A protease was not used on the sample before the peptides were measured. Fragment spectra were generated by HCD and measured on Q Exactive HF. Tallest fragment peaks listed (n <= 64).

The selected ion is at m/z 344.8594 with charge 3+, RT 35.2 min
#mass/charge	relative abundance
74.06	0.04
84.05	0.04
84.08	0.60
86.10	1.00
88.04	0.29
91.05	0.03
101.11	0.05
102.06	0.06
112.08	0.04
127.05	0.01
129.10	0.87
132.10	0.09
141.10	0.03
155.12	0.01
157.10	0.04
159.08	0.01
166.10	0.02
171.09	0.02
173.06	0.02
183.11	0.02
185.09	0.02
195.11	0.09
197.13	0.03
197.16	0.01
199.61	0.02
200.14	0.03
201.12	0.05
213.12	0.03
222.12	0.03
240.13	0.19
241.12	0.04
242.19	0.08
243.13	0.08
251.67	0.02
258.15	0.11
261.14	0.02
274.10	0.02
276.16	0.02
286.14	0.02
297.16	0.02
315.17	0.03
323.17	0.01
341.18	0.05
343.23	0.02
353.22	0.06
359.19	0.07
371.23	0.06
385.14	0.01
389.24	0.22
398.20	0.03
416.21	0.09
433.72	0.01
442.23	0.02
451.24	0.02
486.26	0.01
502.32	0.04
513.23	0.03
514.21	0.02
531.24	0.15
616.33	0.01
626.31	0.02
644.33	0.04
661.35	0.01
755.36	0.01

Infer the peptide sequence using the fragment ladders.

The precursor at m/z 344.8594 with charge 3+ has a neutral mass of 1031.556 Da.

y fragments, read from the C-terminus, starting with one water and one proton (19.018):
y1 132.10: +113.08 = L/I
y2 261.14: +129.04 = E
y3 389.24: +128.10 = K
y4 502.32: +113.08 = L/I
Interval from the last y ion to the full peptide (MH+): 530.24 = a gap, left open

For the b series, read from the N-terminus and start from a proton (1.007):
b2 258.15: +257.14 = a gap that may be E + K, or R + T (this step gives no order)
b3 359.19: +101.04 = T
b4 416.21: +57.02 = G
b5 531.24: +115.03 = D
b6 644.33: +113.09 = L/I
Difference between MH+ less water and the last b ion: 370.22 = a gap, left open

What the steps support is [gap 257.14]TGDLKEL; they leave the rest open. Mass does not tell L from I, so L stands for either.

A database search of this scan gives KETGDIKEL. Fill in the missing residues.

Gap 257.14 -> KE (257.138)
The whole peptide comes to 1031.550 Da, against 1031.556 measured.

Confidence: secure
Interpreted peaks: y1 +L 132.10; y2 +E 261.14; y3 +K 389.24; y4 +I 502.32; y4^2+ 251.67; b2 +KE 258.15; b3 +T 359.19; b4 +G 416.21; b5 +D 531.24; b6 +I 644.33; b8^2+ +KE 451.24; y2-18 243.13; y3-18 371.23; b2-18 240.13; b2-17 241.12; b3-18 341.18; b3-18^2+ 171.09; b4-18 398.20; b4-18^2+ 199.61; b5-18 513.23; b5-17 514.21; b6-18 626.31; b8-18^2+ 442.23; a1 101.11; a6 616.33; internal TG 159.08; internal GD 173.06; internal IK 242.19; internal TGD 274.10; internal GDI 286.14; internal DIKE 486.26; T immonium 74.06; E-18 immonium 84.05; K-17 immonium 84.08; L/I immonium 86.10; D immonium 88.04; E immonium 102.06